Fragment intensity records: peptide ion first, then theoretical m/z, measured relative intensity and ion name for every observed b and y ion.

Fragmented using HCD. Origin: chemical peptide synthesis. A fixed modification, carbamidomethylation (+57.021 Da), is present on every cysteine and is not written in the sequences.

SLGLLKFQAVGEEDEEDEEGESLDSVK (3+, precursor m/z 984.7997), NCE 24
147.113 18 y1+
201.123 15 b2+
258.145 13 b3+
333.213 12 y3+
371.229 10 b4+
448.240 22 y4+
479.790 7 b9++
484.313 12 b5+
561.324 9 y5+
648.356 34 y6+
744.391 10 b14++
777.399 12 y7+
834.420 61 y8+
873.433 19 b16++
930.947 12 b17++
958.572 29 b9+
963.463 100 y9+
995.468 12 b18++
1057.641 45 b10+
1092.505 22 y10+
1153.021 11 b21++
1207.532 47 y11+
1235.043 7 y22++
1243.704 9 b12+
1465.618 10 y13+
1580.645 17 y14+

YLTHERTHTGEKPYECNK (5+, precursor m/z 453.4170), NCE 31
147.113 67 y1+
405.676 67 y6++
409.189 31 y10+++
540.591 48 y13+++
562.756 47 y9++
583.606 67 y14+++
613.280 33 y10++
629.292 100 y15+++
662.974 48 y16+++
663.315 69 b11++
713.292 42 y5+
810.345 92 y6+

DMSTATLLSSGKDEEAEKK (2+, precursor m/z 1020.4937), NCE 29
275.208 49 y2+
607.239 50 b6+
717.378 31 y13++
720.323 25 b7+
733.373 23 y6+
767.902 29 y14++
848.400 34 y7+
853.944 36 y16++
897.460 29 y17++
947.441 36 b18++
962.980 54 y18++
976.495 27 y8+
1207.580 100 y11+
1320.664 62 y12+

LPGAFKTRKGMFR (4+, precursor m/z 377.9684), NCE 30
175.119 10 y1+
211.144 1 b2+
227.118 1 y3++
268.166 1 b3+
322.187 2 y2+
341.868 1 y8+++
390.890 5 y9+++
397.726 1 y6++
414.569 5 y10+++
433.577 24 y11+++
448.250 14 y7++
453.228 1 y3+
465.927 62 y12+++
500.309 1 b9++
510.249 3 y4+
512.298 18 y8++
585.832 24 y9++
621.350 24 y10++
638.344 4 y5+
649.861 100 y11++

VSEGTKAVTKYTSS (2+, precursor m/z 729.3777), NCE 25
187.108 15 b2+
193.082 11 y2+
294.130 20 y3+
316.150 4 b3+
373.172 3 b4+
457.193 23 y4+
474.219 9 b5+
492.772 2 y9++
501.285 6 b10++
543.295 3 y10++
571.806 30 y11++
582.817 38 b11++
585.288 16 y5+
602.314 15 b6+
633.340 100 b12++
636.328 33 y12++
673.352 19 b7+
676.856 69 b13++
679.844 37 y13++
686.336 31 y6+
772.420 39 b8+
785.404 17 y7+
856.441 31 y8+
873.468 17 b9+
984.536 14 y9+
1001.563 29 b10+
1085.584 4 y10+
1142.605 7 y11+
1164.626 21 b11+
1265.674 4 b12+
1271.648 4 y12+

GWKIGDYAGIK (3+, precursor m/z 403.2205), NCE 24
147.113 24 y1+
194.631 5 y4++
244.108 21 b2+
260.197 4 y2+
276.163 6 y5++
317.218 37 y3+
329.171 3 b6++
333.676 1 y6++
372.203 2 b3+
388.255 44 y4+
410.703 1 b7++
418.729 3 y8++
482.777 100 y9++
485.287 6 b4+
542.309 3 b5+
551.319 20 y5+
575.816 6 y10++
657.336 18 b6+
666.346 6 y6+
723.367 32 y7+
820.399 10 b7+
836.451 20 y8+
948.457 2 b9+
964.546 1 y9+

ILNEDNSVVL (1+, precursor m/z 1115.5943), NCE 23
341.218 2 b3+
470.261 6 b4+
531.314 2 y5+
585.288 13 b5+
699.331 14 b6+
775.383 2 y7+
786.363 27 b7+
885.431 90 b8+
889.426 8 y8+
984.500 100 b9+

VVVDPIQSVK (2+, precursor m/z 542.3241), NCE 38
147.113 15 y1+
199.144 59 b2+
246.181 3 y2+
298.213 1 b3+
333.213 20 y3+
336.208 15 y6++
443.256 12 y8++
461.272 30 y4+
574.356 10 y5+
671.409 100 y6+
786.436 26 y7+
885.504 35 y8+
984.572 5 y9+